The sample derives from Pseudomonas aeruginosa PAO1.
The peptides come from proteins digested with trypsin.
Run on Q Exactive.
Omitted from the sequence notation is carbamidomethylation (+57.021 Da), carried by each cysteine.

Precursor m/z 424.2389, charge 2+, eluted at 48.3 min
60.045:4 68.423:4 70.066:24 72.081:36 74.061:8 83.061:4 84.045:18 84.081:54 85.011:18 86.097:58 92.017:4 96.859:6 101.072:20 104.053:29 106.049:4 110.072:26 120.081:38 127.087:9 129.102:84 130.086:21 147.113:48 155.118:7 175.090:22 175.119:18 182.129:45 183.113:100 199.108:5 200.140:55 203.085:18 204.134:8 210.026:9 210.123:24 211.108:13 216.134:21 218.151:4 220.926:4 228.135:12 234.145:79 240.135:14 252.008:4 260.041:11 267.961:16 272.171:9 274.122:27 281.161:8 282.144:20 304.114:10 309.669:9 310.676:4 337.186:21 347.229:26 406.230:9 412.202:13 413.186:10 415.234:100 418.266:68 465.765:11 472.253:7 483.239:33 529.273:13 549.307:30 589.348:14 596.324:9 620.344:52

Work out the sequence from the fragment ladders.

Precursor record: m/z 424.2389 | charge 2+ | neutral mass 846.463 Da.

The y series is read from the C-terminus and starts from water plus a proton (19.018):
y1 147.113: +128.095 = K
y2 234.145: +87.032 = S
y3 347.229: +113.084 = L/I
y4 418.266: +71.037 = A
y5 549.307: +131.041 = M
y6 620.344: +71.037 = A
Final y -> MH+: 227.13 = perhaps A + R, or L/I + N, or Q + V (order unknown)

That gives [227.13 Da]AMALSK; these steps do not settle the rest. L stands for leucine or isoleucine, which have the same mass.

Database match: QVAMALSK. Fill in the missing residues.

QV accounts for the 227.13 gap (calc. 227.127).
The whole peptide comes to 846.463 Da, against 846.463 measured.

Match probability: 0.99
Identified fragments:
60.045  Imm-S
72.081  Imm-V
84.045  Imm-Q-NH3
84.081  Imm-K-NH3
86.097  Imm-L/I
101.072  a1
104.053  Imm-M
129.102  y1-H2O
130.086  y1-NH3
147.113  y1
175.090  internal-AM-CO
200.140  a2
203.085  internal-AM
210.123  b2-H2O
211.108  b2-NH3
216.134  y2-H2O
228.135  b2
234.145  y2
274.122  internal-AMA
281.161  b3-H2O
282.144  b3-NH3
310.676  y6^2
347.229  y3
412.202  b4-H2O
413.186  b4-NH3
415.234  parent-H2O^2
418.266  y4
483.239  b5-H2O
549.307  y5
596.324  b6-H2O
620.344  y6